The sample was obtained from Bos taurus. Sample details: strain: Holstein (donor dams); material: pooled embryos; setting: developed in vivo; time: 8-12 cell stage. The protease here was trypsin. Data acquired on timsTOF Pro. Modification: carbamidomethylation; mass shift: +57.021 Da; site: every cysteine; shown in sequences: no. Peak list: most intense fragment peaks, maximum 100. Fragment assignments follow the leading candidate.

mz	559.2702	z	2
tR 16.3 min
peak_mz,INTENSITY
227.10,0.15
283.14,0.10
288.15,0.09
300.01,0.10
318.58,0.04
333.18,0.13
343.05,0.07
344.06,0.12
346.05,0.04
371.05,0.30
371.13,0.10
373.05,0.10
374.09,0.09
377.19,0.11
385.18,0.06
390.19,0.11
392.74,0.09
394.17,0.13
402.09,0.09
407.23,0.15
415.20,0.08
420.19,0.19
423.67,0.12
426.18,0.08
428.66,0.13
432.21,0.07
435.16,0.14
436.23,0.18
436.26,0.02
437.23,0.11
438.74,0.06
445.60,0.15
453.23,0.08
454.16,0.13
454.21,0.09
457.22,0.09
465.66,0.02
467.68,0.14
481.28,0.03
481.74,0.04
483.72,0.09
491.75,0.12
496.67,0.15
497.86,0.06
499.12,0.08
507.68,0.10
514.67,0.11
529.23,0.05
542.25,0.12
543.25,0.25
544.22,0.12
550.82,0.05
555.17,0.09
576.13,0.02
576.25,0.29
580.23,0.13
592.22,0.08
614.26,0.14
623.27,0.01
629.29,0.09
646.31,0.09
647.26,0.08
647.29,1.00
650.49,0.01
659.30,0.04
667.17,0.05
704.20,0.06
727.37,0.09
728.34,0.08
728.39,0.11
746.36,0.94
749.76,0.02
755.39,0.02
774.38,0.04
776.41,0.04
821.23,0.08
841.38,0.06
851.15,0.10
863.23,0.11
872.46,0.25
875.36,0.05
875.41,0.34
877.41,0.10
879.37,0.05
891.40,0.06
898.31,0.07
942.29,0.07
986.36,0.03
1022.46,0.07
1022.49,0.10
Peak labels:
| m/z | ion |
|---|---|
| 390.19 | y4 |
| 576.25 | y6 +EG |
| 647.29 | y7 +A |
| 746.36 | y8 +V |
| 875.41 | y9 +E |
| 728.34 | b7 |
| 629.29 | y7-H2O |
| 453.23 | b4-H2O |
Suggested sequence: ELEVAEGEGGK
Confidence in the match: very high
Modifications: none | Mass error: -3.6 ppm | Explained intensity: 28% | Bond coverage: 5 of 10 | Protein: Hsp90 co-chaperone Cdc37 (CDC37, Q5EAC6) | Location: 70-80